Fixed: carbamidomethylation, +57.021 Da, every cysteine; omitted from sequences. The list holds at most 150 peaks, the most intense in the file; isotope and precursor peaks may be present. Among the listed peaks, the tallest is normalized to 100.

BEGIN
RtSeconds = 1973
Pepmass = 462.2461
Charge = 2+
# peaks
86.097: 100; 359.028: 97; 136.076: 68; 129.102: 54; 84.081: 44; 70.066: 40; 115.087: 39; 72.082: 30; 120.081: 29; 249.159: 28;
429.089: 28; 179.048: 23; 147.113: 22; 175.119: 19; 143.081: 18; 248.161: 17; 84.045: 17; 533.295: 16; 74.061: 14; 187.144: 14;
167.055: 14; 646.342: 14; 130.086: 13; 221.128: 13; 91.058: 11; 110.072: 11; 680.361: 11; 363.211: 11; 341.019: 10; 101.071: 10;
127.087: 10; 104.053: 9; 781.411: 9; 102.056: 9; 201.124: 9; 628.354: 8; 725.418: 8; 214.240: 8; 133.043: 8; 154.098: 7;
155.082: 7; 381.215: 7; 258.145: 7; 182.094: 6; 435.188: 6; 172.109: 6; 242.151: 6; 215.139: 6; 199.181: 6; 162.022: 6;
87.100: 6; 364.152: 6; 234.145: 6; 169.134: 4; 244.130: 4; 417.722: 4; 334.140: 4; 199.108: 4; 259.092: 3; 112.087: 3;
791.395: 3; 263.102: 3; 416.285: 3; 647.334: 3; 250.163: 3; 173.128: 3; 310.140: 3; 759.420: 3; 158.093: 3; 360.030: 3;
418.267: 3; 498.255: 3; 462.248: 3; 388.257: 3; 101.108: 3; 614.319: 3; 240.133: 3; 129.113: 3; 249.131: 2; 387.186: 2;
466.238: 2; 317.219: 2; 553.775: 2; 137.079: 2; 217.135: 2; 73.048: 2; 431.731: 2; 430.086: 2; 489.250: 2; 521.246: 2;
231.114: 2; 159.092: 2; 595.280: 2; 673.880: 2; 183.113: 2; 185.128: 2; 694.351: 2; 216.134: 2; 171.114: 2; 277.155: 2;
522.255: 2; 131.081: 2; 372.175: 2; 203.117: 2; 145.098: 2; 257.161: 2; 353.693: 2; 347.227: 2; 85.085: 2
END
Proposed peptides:
* AATFDAVTK (confidence 0.99)
Molecular formula: C41H66N10O14
Calculated monoisotopic mass: 922.4760 Da
Precursor mass error: +1.8 ppm
Matched intensity: 32%
Species: Dreissena polymorpha
Neutral mass: 922.478 Da
Stretches of unproven order: none
Fragment annotation:
y1 147.113
y2 248.161
y3 347.227
y4 418.267
y5 533.295
y6 680.361
y7 781.411
b2 143.081
b3 244.130
y1-H2O 129.102
y1-NH3 130.086
y4-NH3^2+ 201.124
y5-H2O^2+ 258.145
y8-H2O^2+ 417.722
a2 115.087
a3 216.134
precursor^2+ 462.248
internal-FDA 334.140
internal-TFD 364.152
internal-DAVT 387.186
internal-ATFD 435.188
immonium V 72.082
immonium T 74.061
immonium K-NH3 84.081
immonium K 101.108
immonium F 120.081
immonium K-NH3 13C 85.085

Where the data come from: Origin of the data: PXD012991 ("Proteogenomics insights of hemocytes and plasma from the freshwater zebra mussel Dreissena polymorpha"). The sample under study is from Dreissena polymorpha. Digested with trypsin. Instrument for these spectra: Q Exactive.